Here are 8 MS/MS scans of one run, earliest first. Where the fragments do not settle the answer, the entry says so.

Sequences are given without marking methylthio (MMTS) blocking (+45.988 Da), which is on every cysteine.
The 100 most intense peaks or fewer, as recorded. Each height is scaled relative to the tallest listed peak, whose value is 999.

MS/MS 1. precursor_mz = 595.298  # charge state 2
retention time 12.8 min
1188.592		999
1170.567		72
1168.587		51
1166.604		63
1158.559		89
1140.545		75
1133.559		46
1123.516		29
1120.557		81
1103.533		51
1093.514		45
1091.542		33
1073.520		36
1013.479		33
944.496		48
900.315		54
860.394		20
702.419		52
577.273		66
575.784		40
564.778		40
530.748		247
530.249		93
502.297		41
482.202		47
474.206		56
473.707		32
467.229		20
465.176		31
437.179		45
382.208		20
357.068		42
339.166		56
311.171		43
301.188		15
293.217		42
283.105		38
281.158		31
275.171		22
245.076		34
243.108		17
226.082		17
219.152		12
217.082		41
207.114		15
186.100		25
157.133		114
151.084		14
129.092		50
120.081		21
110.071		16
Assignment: DENQTVNLQK with an M+1 precursor [favoured]
Observed mass: 1188.581 Da (M+1 peak)
Matched peaks: 275.17 is y2+, 502.30 is y4+, 301.19 is y5++, 702.42 is y6+, 245.08 is b2+, 217.08 is a2+

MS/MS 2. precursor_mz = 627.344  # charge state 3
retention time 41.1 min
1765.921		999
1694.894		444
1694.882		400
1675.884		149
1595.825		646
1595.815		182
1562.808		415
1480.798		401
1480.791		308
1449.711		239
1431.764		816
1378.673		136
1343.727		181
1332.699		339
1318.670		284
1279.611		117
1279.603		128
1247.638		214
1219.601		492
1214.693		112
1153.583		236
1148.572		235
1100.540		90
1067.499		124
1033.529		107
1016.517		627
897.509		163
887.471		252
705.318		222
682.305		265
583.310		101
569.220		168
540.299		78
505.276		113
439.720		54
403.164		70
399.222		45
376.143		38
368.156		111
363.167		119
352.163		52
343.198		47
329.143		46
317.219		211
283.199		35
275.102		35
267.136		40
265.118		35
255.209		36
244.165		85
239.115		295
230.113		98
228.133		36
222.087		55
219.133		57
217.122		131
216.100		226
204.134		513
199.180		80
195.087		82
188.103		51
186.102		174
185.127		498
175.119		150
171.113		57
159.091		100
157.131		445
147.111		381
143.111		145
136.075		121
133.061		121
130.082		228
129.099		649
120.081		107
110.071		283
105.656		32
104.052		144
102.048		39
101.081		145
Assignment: LAVDHESVRPDIVMLGK with an M+1 precursor [secure]
Mods: none
Monoisotopic mass: 1878.0033 Da
Intensity explained: 46%
Observed mass: 1879.010 Da (M+1 peak)
Matched peaks: 147.11 is y1+, 204.13 is y2+, 317.22 is y3+, 1214.69 is y11+, 1343.73 is y12+, 1480.79 is y13+, 1595.83 is y14+, 1694.89 is y15+, 1765.92 is y16+, 185.13 is b2+, 399.22 is b4+, 1219.60 is b11+, 1332.70 is b12+, 1431.76 is b13+, 1562.81 is b14+, 1675.88 is b15+, 157.13 is a2+, 171.11 is internal-AV, 352.16 is internal-VDH, 104.05 is immonium M, 110.07 is immonium H

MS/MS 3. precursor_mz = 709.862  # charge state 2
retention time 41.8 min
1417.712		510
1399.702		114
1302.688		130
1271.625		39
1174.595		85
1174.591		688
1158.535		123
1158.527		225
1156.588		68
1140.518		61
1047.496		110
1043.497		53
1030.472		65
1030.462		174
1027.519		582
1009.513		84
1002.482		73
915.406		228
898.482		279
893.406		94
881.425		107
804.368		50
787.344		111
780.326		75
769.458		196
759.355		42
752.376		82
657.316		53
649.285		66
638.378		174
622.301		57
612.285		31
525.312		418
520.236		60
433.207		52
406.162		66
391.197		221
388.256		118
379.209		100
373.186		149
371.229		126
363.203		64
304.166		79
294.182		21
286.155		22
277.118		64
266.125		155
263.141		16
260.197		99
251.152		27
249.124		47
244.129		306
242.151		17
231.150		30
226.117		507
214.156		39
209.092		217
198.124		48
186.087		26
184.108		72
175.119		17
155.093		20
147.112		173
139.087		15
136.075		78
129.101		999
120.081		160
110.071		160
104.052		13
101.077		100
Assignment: DKFEEMIHQIK with an M+1 precursor [secure]
Mods: none
Monoisotopic mass: 1416.7071 Da
Intensity explained: 74%
Observed mass: 1417.709 Da (M+1 peak)
Matched peaks: 147.11 is y1+, 260.20 is y2+, 388.26 is y3+, 525.31 is y4+, 898.48 is y7+, 1027.52 is y8+, 1174.59 is y9+, 1302.69 is y10+, 244.13 is b2+, 391.20 is b3+, 520.24 is b4+, 649.29 is b5+, 780.33 is b6+, 893.41 is b7+, 1030.46 is b8+, 1158.53 is b9+, 1271.63 is b10+, 129.10 is y1-H2O+, 371.23 is y3-NH3+, 1009.51 is y8-H2O+, 1156.59 is y9-H2O+, 226.12 is b2-H2O+, 373.19 is b3-H2O+, 1140.52 is b9-H2O+, 363.20 is a3+, 1417.71 is prec+, 214.16 is internal-QI-CO, 242.15 is internal-QI, 249.12 is internal-FE-CO, 251.15 is internal-IH, 266.13 is internal-HQ, 277.12 is internal-FE, 379.21 is internal-IHQ, 406.16 is internal-FEE, 104.05 is immonium M, 110.07 is immonium H, 120.08 is immonium F

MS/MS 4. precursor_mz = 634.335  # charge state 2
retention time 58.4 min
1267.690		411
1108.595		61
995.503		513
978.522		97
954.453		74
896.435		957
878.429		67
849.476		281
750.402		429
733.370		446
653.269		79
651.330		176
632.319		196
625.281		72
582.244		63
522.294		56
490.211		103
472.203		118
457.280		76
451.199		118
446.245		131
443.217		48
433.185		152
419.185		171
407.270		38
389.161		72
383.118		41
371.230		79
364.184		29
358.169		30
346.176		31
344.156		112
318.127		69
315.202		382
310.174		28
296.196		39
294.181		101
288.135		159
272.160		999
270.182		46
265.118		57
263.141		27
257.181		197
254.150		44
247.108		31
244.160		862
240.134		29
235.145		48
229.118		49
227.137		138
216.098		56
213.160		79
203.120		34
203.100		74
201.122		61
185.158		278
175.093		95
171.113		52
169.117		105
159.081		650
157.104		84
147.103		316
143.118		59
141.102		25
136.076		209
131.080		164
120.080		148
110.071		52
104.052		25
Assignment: TGLVYTWMAPK with an M+1 precursor [secure]
Mods: none
Monoisotopic mass: 1265.6478 Da
Intensity explained: 43%
Protein: Defense protein 3 (frrs1, A0AAD8LLK1)
Observed mass: 1266.655 Da (M+1 peak)
Matched peaks: 315.20 is y3+, 446.25 is y4+, 632.32 is y5+, 733.37 is y6+, 896.44 is y7+, 995.50 is y8+, 1108.60 is y9+, 272.16 is b3+, 371.23 is b4+, 227.14 is y2-NH3+, 878.43 is y7-H2O+, 254.15 is b3-H2O+, 131.08 is a2+, 270.18 is internal-GLV, 433.19 is internal-YTW-H2O, 451.20 is internal-YTW, 490.21 is internal-TWMA, 104.05 is immonium M, 136.08 is immonium Y

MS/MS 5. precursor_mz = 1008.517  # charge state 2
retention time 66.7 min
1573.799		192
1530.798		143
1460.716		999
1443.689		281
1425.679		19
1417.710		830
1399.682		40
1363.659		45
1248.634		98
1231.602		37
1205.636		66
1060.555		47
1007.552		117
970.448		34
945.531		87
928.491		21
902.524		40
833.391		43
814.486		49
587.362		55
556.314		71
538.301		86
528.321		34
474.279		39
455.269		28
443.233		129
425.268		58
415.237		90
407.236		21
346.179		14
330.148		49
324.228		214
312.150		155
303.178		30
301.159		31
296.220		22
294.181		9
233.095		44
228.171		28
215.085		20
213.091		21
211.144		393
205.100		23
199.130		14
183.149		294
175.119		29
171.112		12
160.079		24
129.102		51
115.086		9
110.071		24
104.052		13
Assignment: MTPILPDSTDMNILK(+43.01)QR [probable]
Mods: carbamylation on K15
Monoisotopic mass: 2015.0180 Da
Intensity explained: 65%
Protein: Vitellogenin (EOD39_12989, A0A662YPP2)
Observed mass: 2015.019 Da
Matched peaks: 175.12 is y1+, 303.18 is y2+, 474.28 is y3+, 587.36 is y4+, 814.49 is y6+, 945.53 is y7+, 1060.56 is y8+, 1248.63 is y10+, 1363.66 is y11+, 1460.72 is y12+, 1573.80 is y13+, 233.10 is b2+, 330.15 is b3+, 443.23 is b4+, 556.31 is b5+, 1231.60 is y10-NH3+, 1443.69 is y12-NH3+, 215.09 is b2-H2O+, 538.30 is b5-H2O+, 205.10 is a2+, 415.24 is a4+, 528.32 is a5+, 183.15 is internal-PI-CO, 211.14 is internal-PI, 324.23 is internal-PIL, 104.05 is immonium M

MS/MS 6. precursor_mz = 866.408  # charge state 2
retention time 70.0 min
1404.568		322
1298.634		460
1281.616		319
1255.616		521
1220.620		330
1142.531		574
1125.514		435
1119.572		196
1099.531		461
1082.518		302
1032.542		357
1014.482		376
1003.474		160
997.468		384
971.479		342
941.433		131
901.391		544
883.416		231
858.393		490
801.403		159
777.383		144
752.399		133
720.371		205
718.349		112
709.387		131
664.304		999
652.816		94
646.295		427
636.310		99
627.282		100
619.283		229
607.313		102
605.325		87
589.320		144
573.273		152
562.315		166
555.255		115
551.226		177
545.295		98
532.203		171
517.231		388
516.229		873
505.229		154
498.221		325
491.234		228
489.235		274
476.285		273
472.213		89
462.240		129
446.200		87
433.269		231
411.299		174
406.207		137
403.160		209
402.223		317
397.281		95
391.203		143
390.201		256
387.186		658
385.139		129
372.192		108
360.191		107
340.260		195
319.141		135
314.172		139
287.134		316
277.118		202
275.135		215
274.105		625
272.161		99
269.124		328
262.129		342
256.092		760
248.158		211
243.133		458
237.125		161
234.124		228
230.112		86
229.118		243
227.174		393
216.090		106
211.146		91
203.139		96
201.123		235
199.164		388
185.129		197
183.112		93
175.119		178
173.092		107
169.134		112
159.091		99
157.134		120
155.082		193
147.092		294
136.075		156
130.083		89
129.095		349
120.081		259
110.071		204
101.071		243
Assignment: ATNFGVQLCFEGK(+43.01)TK [probable]
Mods: carbamylation on K13
Monoisotopic mass: 1730.8120 Da
Intensity explained: 23%
Protein: Vitellogenin (EOD39_12989, A0A662YPP2)
Observed mass: 1730.801 Da
Matched peaks: 248.16 is y2+, 476.29 is y4+, 605.33 is y5+, 752.40 is y6+, 901.39 is y7+, 1014.48 is y8+, 1142.53 is y9+, 1298.63 is y11+, 173.09 is b2+, 287.13 is b3+, 491.23 is b5+, 718.35 is b7+, 997.47 is y8-NH3+, 1125.51 is y9-NH3+, 1281.62 is y11-NH3+, 155.08 is b2-H2O+, 269.12 is b3-H2O+, 573.27 is b6-NH3+, 319.14 is internal-NFG, 101.07 is immonium Q, 120.08 is immonium F

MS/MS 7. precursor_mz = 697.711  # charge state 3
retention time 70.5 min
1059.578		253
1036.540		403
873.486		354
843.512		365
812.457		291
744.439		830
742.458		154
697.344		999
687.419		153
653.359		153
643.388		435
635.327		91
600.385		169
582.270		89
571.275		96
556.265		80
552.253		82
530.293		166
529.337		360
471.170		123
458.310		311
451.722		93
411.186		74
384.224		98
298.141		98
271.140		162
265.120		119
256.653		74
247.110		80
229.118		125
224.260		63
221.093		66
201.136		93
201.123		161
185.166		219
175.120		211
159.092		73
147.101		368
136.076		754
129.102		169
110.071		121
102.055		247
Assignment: VKGDAVELLEYEGSAAGLIR with an M+1 precursor [probable]
Mods: none
Monoisotopic mass: 2089.1055 Da
Intensity explained: 43%
Protein: Dipeptidyl peptidase 3 (Dpp3, A0AAD8CQT2)
Observed mass: 2090.111 Da (M+1 peak)
Matched peaks: 175.12 is y1+, 458.31 is y4+, 600.39 is y6+, 687.42 is y7+, 744.44 is y8+, 873.49 is y9+, 1036.54 is y10+, 812.46 is b8+, 201.12 is internal-VE-CO, 229.12 is internal-VE, 102.06 is immonium E, 136.08 is immonium Y

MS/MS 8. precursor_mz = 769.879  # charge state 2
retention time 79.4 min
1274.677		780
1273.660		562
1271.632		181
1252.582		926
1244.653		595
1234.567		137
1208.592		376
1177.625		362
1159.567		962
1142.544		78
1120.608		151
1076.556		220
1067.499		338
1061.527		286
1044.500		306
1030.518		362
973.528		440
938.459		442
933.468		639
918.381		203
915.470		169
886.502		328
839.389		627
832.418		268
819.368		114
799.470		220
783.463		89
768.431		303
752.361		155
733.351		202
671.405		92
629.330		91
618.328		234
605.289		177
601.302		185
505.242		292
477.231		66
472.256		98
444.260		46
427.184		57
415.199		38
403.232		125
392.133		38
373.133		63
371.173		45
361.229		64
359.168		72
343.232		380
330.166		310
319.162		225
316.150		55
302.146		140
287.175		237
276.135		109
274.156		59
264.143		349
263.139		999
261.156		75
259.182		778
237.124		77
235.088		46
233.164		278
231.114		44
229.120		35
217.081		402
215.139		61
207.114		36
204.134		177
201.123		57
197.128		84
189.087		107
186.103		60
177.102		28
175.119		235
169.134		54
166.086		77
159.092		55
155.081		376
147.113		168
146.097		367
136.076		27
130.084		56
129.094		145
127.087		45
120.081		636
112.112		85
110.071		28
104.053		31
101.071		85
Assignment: TDIFQTVDLWDGK with an M+1 precursor [secure]
Mods: none
Monoisotopic mass: 1536.7460 Da
Intensity explained: 26%
Observed mass: 1537.743 Da (M+1 peak)
Matched peaks: 147.11 is y1+, 204.13 is y2+, 319.16 is y3+, 505.24 is y4+, 618.33 is y5+, 733.35 is y6+, 832.42 is y7+, 933.47 is y8+, 1061.53 is y9+, 1208.59 is y10+, 217.08 is b2+, 330.17 is b3+, 477.23 is b4+, 605.29 is b5+, 130.08 is y1-NH3+, 601.30 is y5-NH3+, 1044.50 is y9-NH3+, 189.09 is a2+, 316.15 is internal-TVD, 415.20 is internal-DLW, 101.07 is immonium Q, 120.08 is immonium F, 159.09 is immonium W

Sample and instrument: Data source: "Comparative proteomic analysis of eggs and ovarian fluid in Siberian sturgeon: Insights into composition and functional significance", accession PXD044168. The sample analysed here came from Acipenser baerii. Cleavage enzyme: trypsin. Analysis was carried out on Orbitrap Exploris 480.